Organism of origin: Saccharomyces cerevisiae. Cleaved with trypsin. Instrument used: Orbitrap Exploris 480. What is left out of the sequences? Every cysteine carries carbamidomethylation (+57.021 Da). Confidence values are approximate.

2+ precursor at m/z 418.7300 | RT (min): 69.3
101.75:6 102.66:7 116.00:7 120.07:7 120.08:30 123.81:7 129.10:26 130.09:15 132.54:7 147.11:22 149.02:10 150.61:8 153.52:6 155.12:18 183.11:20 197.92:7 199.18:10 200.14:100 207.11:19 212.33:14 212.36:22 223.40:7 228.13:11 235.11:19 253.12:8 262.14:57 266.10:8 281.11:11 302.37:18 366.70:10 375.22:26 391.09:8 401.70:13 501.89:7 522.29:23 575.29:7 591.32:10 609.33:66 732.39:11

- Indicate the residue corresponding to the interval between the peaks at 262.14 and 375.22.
  A residue mass of 113.08, that of leucine or isoleucine (L/I), matches the observed gap of 113.08.

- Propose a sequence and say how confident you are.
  {"NLSFLDK": 0.98}

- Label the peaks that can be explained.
  imm. F 120.08; y(1)-H2O 129.10; y(1)-NH3 130.09; y(1) 147.11; a(2) 200.14; internal SF-CO 207.11; b(2) 228.13; internal SF 235.11; y(2) 262.14; y(3) 375.22; y(4) 522.29; y(5)-H2O 591.32; y(5) 609.33

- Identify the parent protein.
  Calcium-transporting ATPase 2 (PMC1, P38929), residues 531 to 537.

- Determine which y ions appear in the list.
  y1, y2, y3, y4 and y5.

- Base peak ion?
  m/z 200.14 is due to a(2), that is, the first 2 residues (NL), charge 1+, minus CO.

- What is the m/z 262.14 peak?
  The peak at m/z 262.14 belongs to y(2), i.e. the last 2 residues (DK), charge 1+.